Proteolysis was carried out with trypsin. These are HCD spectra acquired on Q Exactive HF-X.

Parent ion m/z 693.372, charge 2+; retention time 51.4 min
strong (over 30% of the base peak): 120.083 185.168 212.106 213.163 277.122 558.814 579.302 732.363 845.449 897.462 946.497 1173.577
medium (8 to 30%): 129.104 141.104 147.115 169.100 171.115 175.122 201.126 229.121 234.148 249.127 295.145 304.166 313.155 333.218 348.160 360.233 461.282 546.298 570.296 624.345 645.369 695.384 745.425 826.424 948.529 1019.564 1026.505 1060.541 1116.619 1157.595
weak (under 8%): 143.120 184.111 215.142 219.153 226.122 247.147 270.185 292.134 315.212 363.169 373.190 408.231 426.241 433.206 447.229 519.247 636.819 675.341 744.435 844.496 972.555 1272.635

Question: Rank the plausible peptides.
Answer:
1) IVFEAMAYQVSK | 99%

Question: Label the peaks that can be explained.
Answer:
  147.115 y1
  234.148 y2
  333.218 y3
  461.282 y4
  624.345 y5
  695.384 y6
  826.424 y7
  897.462 y8
  1026.505 y9
  1173.577 y10
  213.163 b2
  360.233 b3
  129.104 y1-H2O
  185.168 a2
  348.160 int(FEA)
  363.169 int(AYQ)
  447.229 int(VFEA)
  120.083 F immonium
Further peaks fit a co-eluting peptide: GLVPAGFVSNPVTK (2+), giving b2 171.115, b3 270.185, y6 645.369, y7 744.435, y9 948.529, y10 1019.564, y11 1116.619